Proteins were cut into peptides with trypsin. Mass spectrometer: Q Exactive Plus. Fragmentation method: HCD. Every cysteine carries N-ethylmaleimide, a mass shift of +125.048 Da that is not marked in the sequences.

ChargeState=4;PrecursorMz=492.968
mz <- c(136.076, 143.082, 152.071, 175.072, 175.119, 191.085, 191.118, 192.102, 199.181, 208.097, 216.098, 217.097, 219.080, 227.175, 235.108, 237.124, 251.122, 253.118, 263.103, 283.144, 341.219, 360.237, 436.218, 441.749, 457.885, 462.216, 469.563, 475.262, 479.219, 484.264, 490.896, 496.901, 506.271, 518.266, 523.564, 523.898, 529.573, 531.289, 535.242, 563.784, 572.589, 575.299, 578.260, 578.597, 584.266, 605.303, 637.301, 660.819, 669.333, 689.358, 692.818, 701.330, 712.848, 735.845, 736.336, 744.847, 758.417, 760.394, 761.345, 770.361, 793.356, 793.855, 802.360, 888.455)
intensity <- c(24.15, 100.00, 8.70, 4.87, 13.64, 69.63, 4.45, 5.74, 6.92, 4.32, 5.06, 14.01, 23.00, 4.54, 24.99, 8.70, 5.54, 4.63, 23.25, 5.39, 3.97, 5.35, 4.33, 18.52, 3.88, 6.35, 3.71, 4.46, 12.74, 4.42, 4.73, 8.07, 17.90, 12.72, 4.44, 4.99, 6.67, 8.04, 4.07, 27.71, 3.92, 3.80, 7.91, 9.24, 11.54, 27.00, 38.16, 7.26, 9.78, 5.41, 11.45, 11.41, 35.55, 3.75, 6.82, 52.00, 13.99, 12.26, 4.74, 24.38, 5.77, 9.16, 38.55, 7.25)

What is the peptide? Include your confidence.
SMFDSQM[Oxidation]DELREAHTR, 0.99

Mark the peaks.
* 191.085 = a2
* 744.847 = y12²⁺
* 802.360 = y13²⁺
* 637.301 = y10²⁺
* 712.848 = y12-CH4SO²⁺
* 563.784 = y9²⁺
* 605.303 = y10-CH4SO²⁺
* 235.108 = internal FD-CO
* 770.361 = y13-CH4SO²⁺
* 263.103 = internal FD
* 219.080 = b2
* 441.749 = y7²⁺
* 506.271 = y8²⁺
* 175.119 = y1
* 584.266 = y14³⁺
* 692.818 = y11-NH3²⁺
* 701.330 = y11²⁺
* 669.333 = y11-CH4SO²⁺
* 793.855 = y13-NH3²⁺
* 496.901 = y12³⁺
* 736.336 = y12-NH3²⁺
* 793.356 = y13-H2O²⁺
* 216.098 = internal SQ
* 484.264 = y4
* 535.242 = y13³⁺
* 735.845 = y12-H2O²⁺